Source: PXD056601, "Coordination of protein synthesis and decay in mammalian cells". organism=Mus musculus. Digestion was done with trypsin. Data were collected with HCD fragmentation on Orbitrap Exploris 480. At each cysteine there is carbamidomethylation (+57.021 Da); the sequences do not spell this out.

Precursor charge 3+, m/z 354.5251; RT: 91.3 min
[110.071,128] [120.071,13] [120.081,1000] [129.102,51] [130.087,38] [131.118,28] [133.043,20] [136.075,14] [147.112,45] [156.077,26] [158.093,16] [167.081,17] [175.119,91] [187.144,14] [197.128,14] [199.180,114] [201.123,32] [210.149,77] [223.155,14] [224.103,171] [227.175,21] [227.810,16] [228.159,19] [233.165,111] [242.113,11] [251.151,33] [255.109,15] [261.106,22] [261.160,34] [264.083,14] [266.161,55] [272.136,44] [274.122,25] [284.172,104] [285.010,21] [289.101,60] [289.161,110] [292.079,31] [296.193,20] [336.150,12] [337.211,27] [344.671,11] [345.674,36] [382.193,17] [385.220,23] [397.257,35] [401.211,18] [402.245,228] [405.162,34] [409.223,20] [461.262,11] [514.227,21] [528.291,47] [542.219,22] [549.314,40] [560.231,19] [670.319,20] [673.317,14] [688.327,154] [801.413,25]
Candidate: FLICMLHK
Certainty: 99%
Close rivals: none found
Monoisotopic mass: 1060.5562 Da; Error: -2.5 ppm; Intensity explained: 63%; Bond coverage: 6 of 7; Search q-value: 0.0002; Precursor neutral mass: 1060.553 Da; Residues the ladder does not order: F1-L2
Identified fragments: {"147.112": "y1", "284.172": "y2", "397.257": "y3", "528.291": "y4", "688.327": "y5", "344.671": "y5^2", "801.413": "y6", "401.211": "y6^2", "261.160": "b2", "129.102": "y1-H2O", "130.087": "y1-NH3", "266.161": "y2-H2O", "336.150": "y5-NH3^2", "233.165": "a2", "199.180": "int. LI-CO", "223.155": "int. LH-CO", "227.175": "int. LI", "251.151": "int. LH", "264.083": "int. CM-CO", "274.122": "int. IC", "292.079": "int. CM", "382.193": "int. MLH", "405.162": "int. ICM", "542.219": "int. CMLH", "110.071": "immonium H", "120.081": "immonium F", "133.043": "immonium C(cam)"}